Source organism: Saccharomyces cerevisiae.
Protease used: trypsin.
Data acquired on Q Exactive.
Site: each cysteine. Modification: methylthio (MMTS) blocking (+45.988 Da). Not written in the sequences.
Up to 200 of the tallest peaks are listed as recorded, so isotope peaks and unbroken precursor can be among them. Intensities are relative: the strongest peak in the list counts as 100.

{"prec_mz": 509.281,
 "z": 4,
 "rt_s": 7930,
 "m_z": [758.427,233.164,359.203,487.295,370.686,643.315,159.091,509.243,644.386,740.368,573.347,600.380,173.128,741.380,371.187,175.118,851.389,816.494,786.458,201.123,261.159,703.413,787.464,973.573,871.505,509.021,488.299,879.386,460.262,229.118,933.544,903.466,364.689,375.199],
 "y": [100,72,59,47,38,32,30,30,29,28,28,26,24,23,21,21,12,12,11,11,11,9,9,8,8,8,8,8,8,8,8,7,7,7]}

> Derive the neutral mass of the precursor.
2033.095 Da; that is (m/z − 1.00728) times 4.

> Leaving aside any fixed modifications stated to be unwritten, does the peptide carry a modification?
Yes, oxidation on M8.

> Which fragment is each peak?
159.09	imm W
175.12	y1
201.12	a2
229.12	b2
359.20	y3
364.69	b6^2+
487.30	y4
488.30	y4 M+1
600.38	y5
786.46	y6
787.46	y6 M+1

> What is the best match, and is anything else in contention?
IDKFHSIM(+15.99)LFWLKPSR (firm, 99%)

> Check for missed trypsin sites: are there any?
Count: 1. Location: after K3.

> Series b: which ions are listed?
b2 and b6.

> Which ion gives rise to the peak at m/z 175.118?
m/z 175.118 corresponds to y1, i.e. the last residue (R), charge 1+.